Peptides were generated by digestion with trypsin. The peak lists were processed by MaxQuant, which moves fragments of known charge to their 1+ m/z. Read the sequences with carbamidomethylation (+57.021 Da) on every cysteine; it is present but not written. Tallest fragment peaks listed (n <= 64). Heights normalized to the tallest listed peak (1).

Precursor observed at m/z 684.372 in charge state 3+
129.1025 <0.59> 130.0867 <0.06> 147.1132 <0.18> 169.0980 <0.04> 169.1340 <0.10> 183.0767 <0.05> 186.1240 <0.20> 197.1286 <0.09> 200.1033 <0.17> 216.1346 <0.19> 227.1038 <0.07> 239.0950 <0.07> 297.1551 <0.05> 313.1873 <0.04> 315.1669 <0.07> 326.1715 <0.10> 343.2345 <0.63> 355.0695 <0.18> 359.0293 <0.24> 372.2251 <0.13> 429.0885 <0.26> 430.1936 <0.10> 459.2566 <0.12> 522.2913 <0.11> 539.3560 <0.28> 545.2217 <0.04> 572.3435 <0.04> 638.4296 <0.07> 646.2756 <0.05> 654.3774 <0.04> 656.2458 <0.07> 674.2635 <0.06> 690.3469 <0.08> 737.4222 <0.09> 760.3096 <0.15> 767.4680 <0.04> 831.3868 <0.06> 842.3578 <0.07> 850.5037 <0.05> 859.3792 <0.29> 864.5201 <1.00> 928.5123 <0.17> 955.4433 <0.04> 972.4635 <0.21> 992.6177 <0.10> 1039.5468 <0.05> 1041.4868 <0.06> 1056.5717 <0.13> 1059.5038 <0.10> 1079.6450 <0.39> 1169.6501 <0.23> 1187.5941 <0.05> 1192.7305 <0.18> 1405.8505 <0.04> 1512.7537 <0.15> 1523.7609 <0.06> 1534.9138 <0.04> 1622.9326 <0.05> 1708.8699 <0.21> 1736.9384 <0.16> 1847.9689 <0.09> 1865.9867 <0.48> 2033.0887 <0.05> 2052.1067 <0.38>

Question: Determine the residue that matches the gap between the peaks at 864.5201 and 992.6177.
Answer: The two peaks differ by 128.0976; this matches lysine (K), residue mass 128.0950.

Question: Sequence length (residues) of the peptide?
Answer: Length: 19 residues.

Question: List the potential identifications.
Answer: GKEDSENVISKPEVPVPVK - 0.99

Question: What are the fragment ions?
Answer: 129.1025 y1-H2O, 130.0867 y1-NH3, 147.1132 y1, 169.0980 b2-NH3, 169.1340 int(VP-CO), 186.1240 b2, 197.1286 int(VP), 216.1346 int(SK), 227.1038 int(PE), 297.1551 b3-H2O, 313.1873 int(SKP), 315.1669 b3, 326.1715 int(PEV), 343.2345 y3, 430.1936 b4, 522.2913 int(PEVPV), 539.3560 y5, 638.4296 y6, 646.2756 b6, 760.3096 b7, 767.4680 y7, 831.3868 a8, 842.3578 b8-NH3, 859.3792 b8, 864.5201 y8, 955.4433 b9-NH3, 972.4635 b9, 992.6177 y9, 1041.4868 b10-H2O, 1059.5038 b10, 1079.6450 y10, 1187.5941 b11, 1192.7305 y11, 1405.8505 y13, 1512.7537 b14, 1708.8699 b16, 1736.9384 y16, 1847.9689 y17-H2O, 1865.9867 y17